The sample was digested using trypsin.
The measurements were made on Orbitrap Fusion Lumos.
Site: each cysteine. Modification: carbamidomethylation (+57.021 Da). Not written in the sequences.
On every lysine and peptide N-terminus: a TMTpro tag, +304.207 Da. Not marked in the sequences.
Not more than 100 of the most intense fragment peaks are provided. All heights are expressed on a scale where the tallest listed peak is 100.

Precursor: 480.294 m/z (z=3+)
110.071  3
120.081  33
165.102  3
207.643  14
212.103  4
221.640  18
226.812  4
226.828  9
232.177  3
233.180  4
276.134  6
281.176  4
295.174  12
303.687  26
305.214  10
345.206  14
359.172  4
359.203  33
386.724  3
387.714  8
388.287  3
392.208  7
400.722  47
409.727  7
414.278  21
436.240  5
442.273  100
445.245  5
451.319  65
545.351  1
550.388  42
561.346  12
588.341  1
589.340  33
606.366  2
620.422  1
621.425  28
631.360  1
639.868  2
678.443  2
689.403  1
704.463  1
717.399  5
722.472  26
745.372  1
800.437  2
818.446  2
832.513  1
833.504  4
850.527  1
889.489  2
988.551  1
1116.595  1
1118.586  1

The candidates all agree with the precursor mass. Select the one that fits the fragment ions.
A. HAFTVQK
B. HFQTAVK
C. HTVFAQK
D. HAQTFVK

Option B. In terms of matched b and y ions, the counts are 5 for A, 16 for B, 4 for C and 7 for D.

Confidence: high
Peaks accounted for:
* 110.071 = immonium H
* 120.081 = immonium F
* 221.640 = b1++
* 276.134 = int. FQ
* 295.174 = b2++
* 305.214 = whole tag
* 359.203 = b3++
* 400.722 = b4-H2O++
* 409.727 = b4++
* 414.278 = a1+
* 436.240 = b5-H2O++
* 442.273 = b1+
* 445.245 = b5++
* 451.319 = y1+
* 550.388 = y2+
* 561.346 = a2+
* 589.340 = b2+
* 621.425 = y3+
* 689.403 = a3+
* 704.463 = y4-H2O+
* 717.399 = b3+
* 722.472 = y4+
* 800.437 = b4-H2O+
* 818.446 = b4+
* 832.513 = y5-H2O+
* 833.504 = y5-NH3+
* 850.527 = y5+
* 889.489 = b5+
* 988.551 = b6+